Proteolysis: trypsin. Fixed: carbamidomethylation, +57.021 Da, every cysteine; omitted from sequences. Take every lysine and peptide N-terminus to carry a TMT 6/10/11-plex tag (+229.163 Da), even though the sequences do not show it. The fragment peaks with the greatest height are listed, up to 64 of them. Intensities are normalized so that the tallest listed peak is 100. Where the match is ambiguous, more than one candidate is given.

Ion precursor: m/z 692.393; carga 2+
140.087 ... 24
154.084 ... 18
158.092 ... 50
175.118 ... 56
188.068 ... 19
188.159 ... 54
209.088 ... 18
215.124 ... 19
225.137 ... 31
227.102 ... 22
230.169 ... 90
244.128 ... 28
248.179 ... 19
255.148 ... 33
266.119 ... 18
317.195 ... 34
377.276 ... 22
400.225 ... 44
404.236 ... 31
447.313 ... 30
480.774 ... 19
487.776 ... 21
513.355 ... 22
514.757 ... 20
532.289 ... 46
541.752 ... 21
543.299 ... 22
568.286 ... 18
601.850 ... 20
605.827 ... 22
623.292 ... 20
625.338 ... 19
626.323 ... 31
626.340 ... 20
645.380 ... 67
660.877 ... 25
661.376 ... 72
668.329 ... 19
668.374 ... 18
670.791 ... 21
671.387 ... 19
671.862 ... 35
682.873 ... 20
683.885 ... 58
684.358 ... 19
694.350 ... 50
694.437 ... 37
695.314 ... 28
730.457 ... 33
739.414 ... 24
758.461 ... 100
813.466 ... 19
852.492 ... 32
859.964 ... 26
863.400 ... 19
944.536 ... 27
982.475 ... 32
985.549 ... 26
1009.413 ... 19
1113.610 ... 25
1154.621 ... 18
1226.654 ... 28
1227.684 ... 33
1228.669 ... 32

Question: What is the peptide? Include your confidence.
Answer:
1. SSQLLPEQPR (prob. 99%)

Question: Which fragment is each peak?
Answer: 158.092 [y1-NH3], 175.118 [y1], 230.169 [cleaved tag], 255.148 [y2-NH3], 400.225 [y3], 404.236 [b2], 532.289 [b3], 626.323 [y5], 645.380 [b4], 683.885 [p-NH3^2], 739.414 [y6], 758.461 [b5], 852.492 [y7]